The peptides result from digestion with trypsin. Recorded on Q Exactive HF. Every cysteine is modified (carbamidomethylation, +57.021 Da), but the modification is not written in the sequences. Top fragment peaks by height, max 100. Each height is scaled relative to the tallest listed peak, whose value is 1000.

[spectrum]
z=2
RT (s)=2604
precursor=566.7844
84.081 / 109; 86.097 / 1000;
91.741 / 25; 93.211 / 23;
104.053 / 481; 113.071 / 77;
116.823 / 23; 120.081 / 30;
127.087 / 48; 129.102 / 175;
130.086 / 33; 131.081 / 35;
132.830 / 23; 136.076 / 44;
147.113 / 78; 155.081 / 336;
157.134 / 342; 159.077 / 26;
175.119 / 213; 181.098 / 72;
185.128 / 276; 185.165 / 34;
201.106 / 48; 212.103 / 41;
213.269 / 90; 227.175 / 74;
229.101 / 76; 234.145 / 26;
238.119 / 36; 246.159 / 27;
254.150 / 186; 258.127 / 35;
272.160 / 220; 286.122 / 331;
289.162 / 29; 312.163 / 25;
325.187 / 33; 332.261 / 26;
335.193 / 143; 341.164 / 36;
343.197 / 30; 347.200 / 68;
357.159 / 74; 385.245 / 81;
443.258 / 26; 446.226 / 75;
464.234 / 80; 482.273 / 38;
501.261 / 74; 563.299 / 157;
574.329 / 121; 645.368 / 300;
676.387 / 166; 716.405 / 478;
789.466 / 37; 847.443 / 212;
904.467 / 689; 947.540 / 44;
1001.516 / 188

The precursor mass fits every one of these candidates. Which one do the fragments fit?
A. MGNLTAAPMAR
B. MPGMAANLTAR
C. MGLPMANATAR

MPGMAANLTAR, option B. Count of matched b and y ions: 4 for A, 12 for B and 5 for C.

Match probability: 0.99
Matched peaks: 175.119 y1; 246.159 y2; 347.200 y3; 574.329 y5; 645.368 y6; 716.405 y7; 847.443 y8; 904.467 y9; 1001.516 y10; 501.261 y10^2; 229.101 b2; 286.122 b3; 443.258 y4-NH3; 201.106 a2; 258.127 a3; 127.087 internal PG-CO; 155.081 internal PG; 357.159 internal PGMA; 86.097 immonium L/I; 104.053 immonium M